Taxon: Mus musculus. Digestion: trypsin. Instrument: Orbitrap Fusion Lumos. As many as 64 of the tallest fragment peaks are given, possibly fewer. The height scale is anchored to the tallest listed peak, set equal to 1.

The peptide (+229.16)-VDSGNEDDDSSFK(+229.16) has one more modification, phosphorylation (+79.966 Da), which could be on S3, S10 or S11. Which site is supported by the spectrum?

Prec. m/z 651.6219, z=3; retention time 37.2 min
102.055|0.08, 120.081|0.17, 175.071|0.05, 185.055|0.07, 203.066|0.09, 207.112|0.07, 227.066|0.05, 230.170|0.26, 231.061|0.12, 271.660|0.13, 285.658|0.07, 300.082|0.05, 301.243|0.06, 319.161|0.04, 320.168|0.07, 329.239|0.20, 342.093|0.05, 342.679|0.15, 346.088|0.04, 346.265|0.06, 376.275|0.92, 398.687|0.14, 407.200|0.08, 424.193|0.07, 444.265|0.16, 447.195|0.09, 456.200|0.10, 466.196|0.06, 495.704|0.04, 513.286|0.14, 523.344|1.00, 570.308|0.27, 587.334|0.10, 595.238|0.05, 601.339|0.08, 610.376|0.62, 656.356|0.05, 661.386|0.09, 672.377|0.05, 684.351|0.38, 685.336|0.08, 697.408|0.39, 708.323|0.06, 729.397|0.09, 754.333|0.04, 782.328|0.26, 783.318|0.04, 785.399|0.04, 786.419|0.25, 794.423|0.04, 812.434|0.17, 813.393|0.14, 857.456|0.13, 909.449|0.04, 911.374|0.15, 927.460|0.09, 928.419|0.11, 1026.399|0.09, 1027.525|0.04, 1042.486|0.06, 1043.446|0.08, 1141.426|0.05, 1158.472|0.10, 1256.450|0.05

The peptide is (+229.16)-VDS(+79.97)GNEDDDSSFK(+229.16), with the modification on S3. The site that agrees with y4 at 697.408, b5 at 782.328 and y5 at 812.434 is S3 and not S10. What is seen for y3 at 610.376, y4 at 697.408 and b5 at 782.328 fits S3 and does not fit S11.

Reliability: very high, 99%
Peak labels: y1 (376.28); y2 (523.34); y3 (610.38); y4 (697.41); y5 (812.43); y6 (927.46); y7 (1042.49); b1 (329.24); b2 (444.27); b5 (782.33); b6 (911.37); b7 (1026.40); b8 (1141.43); b9 (1256.45); y5-H2O (794.42); y6-H2O (909.45); b3-H3PO4 (513.29); b4-H3PO4 (570.31); b5-H3PO4 (684.35); b6-H3PO4 (813.39); b7-H3PO4 (928.42); b8-H3PO4 (1043.45); b9-H3PO4 (1158.47); a1 (301.24); a5 (754.33); internal SS (175.07); internal DS-H2O (185.06); internal DS (203.07); internal DD (231.06); internal DDD (346.09); imm E (102.06); imm F (120.08); intact tag (230.17)